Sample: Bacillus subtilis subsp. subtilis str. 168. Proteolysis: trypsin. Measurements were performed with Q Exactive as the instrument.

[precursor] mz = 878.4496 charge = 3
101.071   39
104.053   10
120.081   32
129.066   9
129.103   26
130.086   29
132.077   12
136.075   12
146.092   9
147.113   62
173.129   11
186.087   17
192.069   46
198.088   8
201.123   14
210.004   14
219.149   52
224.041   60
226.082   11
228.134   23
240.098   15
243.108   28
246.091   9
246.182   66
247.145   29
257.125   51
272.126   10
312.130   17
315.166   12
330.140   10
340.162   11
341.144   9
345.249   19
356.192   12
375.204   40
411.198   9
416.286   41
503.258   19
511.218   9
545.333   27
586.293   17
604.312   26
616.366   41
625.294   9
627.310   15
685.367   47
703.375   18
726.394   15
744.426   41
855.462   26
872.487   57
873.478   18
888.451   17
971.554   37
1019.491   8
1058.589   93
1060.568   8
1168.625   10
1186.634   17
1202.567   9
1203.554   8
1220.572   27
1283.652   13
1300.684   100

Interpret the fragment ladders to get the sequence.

The neutral mass calculated from the precursor m/z 878.4496 and charge 3+ is 2632.327 Da.

y series read C-terminus first; origin at water plus a proton (19.018):
y1 147.113: +128.095 = K
y2 246.182: +99.069 = V
y3 345.249: +99.067 = V
y4 416.286: +71.037 = A
y5 545.333: +129.047 = E
y6 616.366: +71.033 = A
y7 744.426: +128.060 = Q
y8 872.487: +128.061 = Q
y9 971.554: +99.067 = V
y10 1058.589: +87.035 = S
y11 1186.634: +128.045 = Q
y12 1300.684: +114.050 = N
Last y ion to whole peptide (MH+): 1332.65 = a gap of unknown composition

b series, N-terminal residue first, counted from a proton (1.007):
b2 247.145: +246.138 = perhaps F + V (order unknown)
b3 375.204: +128.059 = Q
b4 503.258: +128.054 = Q
b5 604.312: +101.054 = T
b6 703.375: +99.063 = V
b8 888.451: +185.076 = perhaps A + N, or G + Q (order unknown)
b9 1019.491: +131.040 = M
b11 1220.572: +201.081 = perhaps N + S (order unknown)

From b 1220.572, y 1300.684 and the neutral mass: 113.09 = L/I

Sequence with mass gaps: (246.138 Da)QQTV(185.076 Da)M(201.081 Da)LNQSVQQAEAVVK. I and L are not distinguished.

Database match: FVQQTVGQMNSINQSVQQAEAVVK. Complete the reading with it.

FV weighs 246.137, for the gap of 246.138.
GQ weighs 185.080, for the gap of 185.076.
NS weighs 201.075, for the gap of 201.081.
Its calculated mass is 2632.328 Da, and the precursor gives 2632.327.

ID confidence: very high, 99%
Fragment matches:
101.071 → imm Q
104.053 → imm M
120.081 → imm F
129.103 → y1-H2O
130.086 → y1-NH3
147.113 → y1
173.129 → y3²⁺
186.087 → internal GQ
201.123 → internal TV
219.149 → a2
228.134 → internal VQ
243.108 → internal NQ
246.091 → internal MN
246.182 → y2
247.145 → b2
257.125 → internal QQ
272.126 → internal AEA
312.130 → internal NQS-H2O
315.166 → internal NSI
330.140 → internal NQS
345.249 → y3
356.192 → internal VQQ
375.204 → b3
416.286 → y4
503.258 → b4
545.333 → y5
586.293 → b5-H2O
604.312 → b5
616.366 → y6
685.367 → b6-H2O
703.375 → b6
744.426 → y7
855.462 → y8-NH3
872.487 → y8
888.451 → b8
971.554 → y9
1019.491 → b9
1058.589 → y10
1168.625 → y11-H2O
1186.634 → y11
1202.567 → b11-H2O
1203.554 → b11-NH3
1220.572 → b11
1283.652 → y12-NH3
1300.684 → y12